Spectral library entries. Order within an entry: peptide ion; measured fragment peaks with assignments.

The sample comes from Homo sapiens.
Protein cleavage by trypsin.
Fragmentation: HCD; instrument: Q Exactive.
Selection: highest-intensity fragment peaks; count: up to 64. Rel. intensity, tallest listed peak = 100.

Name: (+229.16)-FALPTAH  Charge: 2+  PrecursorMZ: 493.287
110.071 42 Imm-H
115.087 1
120.081 1 Imm-F
153.103 1
155.082 2
156.077 100 y1
166.061 1
171.113 2 internal-PT-CO
173.150 1
175.119 2
178.189 6
181.098 6 internal-PT-H2O
181.109 2
192.077 2
199.108 2 internal-PT
202.144 1
203.154 2
209.104 8 y2-H2O
217.168 3
219.181 3
227.114 18 y2
230.171 15 tag ion
252.135 2
261.270 1
265.155 1
328.162 1 y3
329.240 2
338.146 1
349.245 7 a1
357.232 1
376.277 1
376.333 1
377.240 23 b1
396.188 2
404.237 2
404.328 2
407.204 1 y4-H2O
420.282 10 a2
420.323 3
425.215 6 y4
447.293 1
448.277 72 b2
450.283 2
533.366 15 a3
561.361 88 b3
589.357 2
614.424 1
658.414 4 b4
715.435 7
731.467 6 a5
741.451 9 b5-H2O
758.478 1
759.462 16 b5
786.471 1
802.505 4 a6
812.489 2 b6-H2O
830.499 3 b6
Chance of being right: 0.99

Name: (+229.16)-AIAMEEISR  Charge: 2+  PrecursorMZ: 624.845
102.055 16 Imm-E
112.087 9 Imm-R-NH3
116.071 5
133.043 6
158.093 21 y1-NH3
173.150 6
175.119 75 y1
178.185 7
178.192 8
186.153 6
188.160 6
230.171 80 tag ion
232.141 9
245.125 31 y2-NH3
259.093 11 internal-EE
261.091 7 internal-ME
262.151 14 y2
270.192 5
273.213 34 a1
301.208 65 b1
301.244 6
329.239 20
332.128 6 internal-AME
334.713 5
358.209 9 y3-NH3
375.236 43 y3
386.297 18 a2
390.134 9 internal-MEE
414.292 46 b2
425.251 5
442.278 21
442.324 48
461.171 11 internal-AMEE
485.329 58 b3
504.278 31 y4
574.255 6
602.309 11
603.369 12
615.840 25 prec-H2O 2+
616.370 51 b4
633.321 7 y5
668.420 7
717.418 11 a5
725.442 5
731.352 8
745.413 74 b5
764.362 15 y6
782.463 17
835.399 41 y7
846.460 19 a6
853.499 5
874.456 100 b6
891.382 12
948.483 40 y8
987.539 14 b7
1002.414 5
1019.520 28
1072.546 5
1073.534 7
1074.570 5 b8
1076.541 11
1090.557 89
1092.578 5
1093.567 88
Chance of being right: 0.99

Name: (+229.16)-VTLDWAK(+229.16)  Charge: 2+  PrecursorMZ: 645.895
120.081 10
133.061 14
159.076 5
159.092 5 Imm-W
173.150 8
175.119 4
176.160 5
178.184 6
178.190 31
186.153 5
188.160 5
216.098 5
230.170 100 tag ion
234.109 4
244.166 5
270.145 5
273.119 11
287.172 8
301.244 33 a1
329.239 39 b1
340.162 5
344.214 11
376.276 49 y1
386.261 5
401.272 4
408.224 7
425.251 6
429.304 7 y2-H2O
430.287 24 b2
447.314 26 y2
457.299 19
475.345 6
515.375 5 a3
543.371 11 b3
562.377 17
570.383 11
623.882 5
627.405 32
633.394 69 y3
636.890 6 prec-H2O 2+
658.398 82 b4
674.412 4
690.436 5
691.439 5
712.494 5
713.497 6
740.489 12
741.492 17
743.482 4
748.420 21 y4
816.483 7 a5
838.506 6
841.555 4
844.477 15 b5
861.504 13 y5
868.549 7
869.551 14
915.515 10 b6
933.526 4
962.552 36 y6
1061.620 11
1115.635 5
1132.658 30
1135.666 26
Chance of being right: 0.99

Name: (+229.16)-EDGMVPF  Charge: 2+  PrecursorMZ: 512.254
101.071 5
102.055 6 Imm-E
115.087 4
120.081 11 Imm-F
136.076 5
155.118 5
156.077 10
175.119 21
178.184 17
178.190 84
184.072 5
184.145 13
186.087 11
187.072 4
210.040 5
211.107 7
212.140 31
213.160 6
217.134 5
230.170 17 tag ion
240.135 48
247.111 4
248.182 4
256.093 6
263.139 100 y2
271.177 12
284.088 5
285.156 9
288.203 6
294.182 23
299.172 5
311.208 7
322.102 5
339.203 10
350.099 5
359.213 8 b1
370.245 8
376.277 4
377.307 4
398.240 9
407.267 5
467.228 5
467.721 7
474.241 22 b2
482.235 8
484.288 4
486.209 4
493.800 4
494.238 8
497.246 5
501.314 13
531.262 58 b3
572.352 54
586.305 8
634.308 69 a4
662.303 100 b4
685.436 58
733.377 23 a5
757.228 4
761.371 16 b5
784.506 18
789.963 4
794.487 4
910.548 6
Chance of being right: 0.90

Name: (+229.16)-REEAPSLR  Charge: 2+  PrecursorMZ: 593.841
110.071 6
115.087 3
145.061 4
158.092 5 y1-NH3
175.119 41 y1
178.187 42
178.193 10
230.170 10 tag ion
242.077 4
248.181 6
260.087 3
285.010 5
288.203 3 y2
322.681 3
344.249 7
356.070 4
386.272 6 b1
402.219 10
406.729 4 b5 2+
436.246 4
441.238 3 b6-H2O 2+
445.259 3
447.313 3
450.243 7 b6 2+
455.261 4 y4-NH3
472.288 3 y4
473.256 7
485.304 3
492.788 3
506.267 4
506.784 3 b7 2+
507.768 5
514.778 4
515.791 6
516.263 5
530.278 26
543.325 12 y5
544.283 3
546.344 3
563.826 16
564.317 3
572.831 7
575.725 3
576.321 8
584.835 7 prec-H2O 2+
585.328 100 prec-NH3 2+
626.346 7 b3-H2O
627.335 4 b3-NH3
644.357 22 b3
672.368 3 y6
698.370 9 b4-NH3
715.393 4 b4
754.415 4
782.406 4
801.412 10 y7
839.432 9
864.443 4
871.485 3 a6
899.480 3 b6
984.567 17
1011.521 4
1014.533 4
1015.530 5
1028.544 5
Chance of being right: 0.99